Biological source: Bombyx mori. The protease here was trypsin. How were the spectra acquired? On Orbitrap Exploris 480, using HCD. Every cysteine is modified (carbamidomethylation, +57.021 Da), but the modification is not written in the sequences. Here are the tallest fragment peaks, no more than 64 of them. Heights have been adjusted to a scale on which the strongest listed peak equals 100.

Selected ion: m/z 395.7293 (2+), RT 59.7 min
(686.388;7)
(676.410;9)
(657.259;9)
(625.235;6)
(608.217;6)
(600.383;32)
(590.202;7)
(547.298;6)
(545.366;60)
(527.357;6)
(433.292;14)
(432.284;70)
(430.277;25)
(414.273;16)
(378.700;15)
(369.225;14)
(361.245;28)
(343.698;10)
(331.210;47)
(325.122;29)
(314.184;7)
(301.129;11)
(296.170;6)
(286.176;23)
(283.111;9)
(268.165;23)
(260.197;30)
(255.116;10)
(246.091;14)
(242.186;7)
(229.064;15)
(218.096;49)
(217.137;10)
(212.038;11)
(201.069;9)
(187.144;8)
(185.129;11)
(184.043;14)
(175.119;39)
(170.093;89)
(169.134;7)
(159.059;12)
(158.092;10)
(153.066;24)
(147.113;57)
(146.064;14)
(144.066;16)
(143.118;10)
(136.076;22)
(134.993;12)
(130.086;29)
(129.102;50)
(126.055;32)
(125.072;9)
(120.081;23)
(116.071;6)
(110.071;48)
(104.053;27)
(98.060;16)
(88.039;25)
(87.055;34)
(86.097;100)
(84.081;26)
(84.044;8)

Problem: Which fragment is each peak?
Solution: {"y1 +K": 147.113, "y2 +L": 260.197, "y3 +T": 361.245, "y4 +A": 432.284, "y5 +L": 545.366, "y6 +M": 676.410, "b2 +NM": 246.091, "y1-H2O": 129.102, "y1-NH3": 130.086, "y2-H2O": 242.186, "y4-H2O": 414.273, "y5-H2O": 527.357, "b2-NH3": 229.064, "a1": 87.055, "a2": 218.096, "internal LAT-H2O": 268.165, "internal LAT": 286.176, "immonium K-NH3": 84.081, "immonium L/I": 86.097, "immonium M": 104.053}

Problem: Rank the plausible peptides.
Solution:
  NMLATLK (prob. 99%)

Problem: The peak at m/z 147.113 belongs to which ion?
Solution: mz=147.113; ion=y1; description=the last residue (K), charge 1+

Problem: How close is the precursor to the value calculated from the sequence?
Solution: m/z (calc) = 395.7282; error = +2.8 ppm.

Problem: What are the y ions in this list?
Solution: y1, y2, y3, y4, y5 and y6.